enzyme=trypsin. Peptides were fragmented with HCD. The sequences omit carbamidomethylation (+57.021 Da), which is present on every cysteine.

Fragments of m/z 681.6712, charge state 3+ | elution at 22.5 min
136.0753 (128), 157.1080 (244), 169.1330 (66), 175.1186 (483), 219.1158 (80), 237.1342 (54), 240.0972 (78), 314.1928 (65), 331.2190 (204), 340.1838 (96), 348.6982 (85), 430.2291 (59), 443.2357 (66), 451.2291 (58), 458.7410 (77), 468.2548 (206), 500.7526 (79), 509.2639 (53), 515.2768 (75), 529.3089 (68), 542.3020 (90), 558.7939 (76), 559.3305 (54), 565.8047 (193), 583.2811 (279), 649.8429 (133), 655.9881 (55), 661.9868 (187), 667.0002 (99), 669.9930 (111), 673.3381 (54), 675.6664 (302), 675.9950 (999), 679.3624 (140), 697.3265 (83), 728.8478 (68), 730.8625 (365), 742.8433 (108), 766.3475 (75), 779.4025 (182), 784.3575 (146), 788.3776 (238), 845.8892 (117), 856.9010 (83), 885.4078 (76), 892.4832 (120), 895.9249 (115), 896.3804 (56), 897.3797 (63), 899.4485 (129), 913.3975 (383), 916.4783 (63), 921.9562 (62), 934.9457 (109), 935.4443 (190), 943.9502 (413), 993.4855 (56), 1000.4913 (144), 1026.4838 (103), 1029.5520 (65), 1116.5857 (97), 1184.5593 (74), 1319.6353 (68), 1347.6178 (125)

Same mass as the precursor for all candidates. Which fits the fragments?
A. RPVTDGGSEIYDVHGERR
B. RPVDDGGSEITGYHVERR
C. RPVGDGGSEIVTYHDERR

B. Matched b and y ion counts: 6 for A, 24 for B and 6 for C.

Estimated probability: 0.99
Matched peaks:
136.0753	imm(Y)
157.1080	y1-H2O
175.1186	y1
237.1342	b2-NH3
314.1928	y2-NH3
331.2190	y2
340.1838	y5-NH3 2+
348.6982	y5 2+
430.2291	y6 2+
443.2357	y3-NH3
451.2291	b4-NH3
458.7410	y7 2+
468.2548	b4
500.7526	y8-NH3 2+
509.2639	y8 2+
542.3020	y4-NH3
559.3305	y4
565.8047	y9 2+
583.2811	b5
675.6664	p-H2O 3+
675.9950	p-NH3 3+
679.3624	y5-NH3
697.3265	b7
730.8625	y13 2+
742.8433	b14 2+
766.3475	b8-H2O
784.3575	b8
788.3776	y14 2+
845.8892	y15 2+
856.9010	b16 2+
885.4078	a9
896.3804	b9-NH3
897.3797	b9-NH3 M+1
899.4485	y7-NH3
913.3975	b9
916.4783	y7
934.9457	b17 2+
935.4443	y17-NH3 2+
943.9502	y17 2+
1000.4913	y8-NH3
1026.4838	b10
1184.5593	b12
1347.6178	b13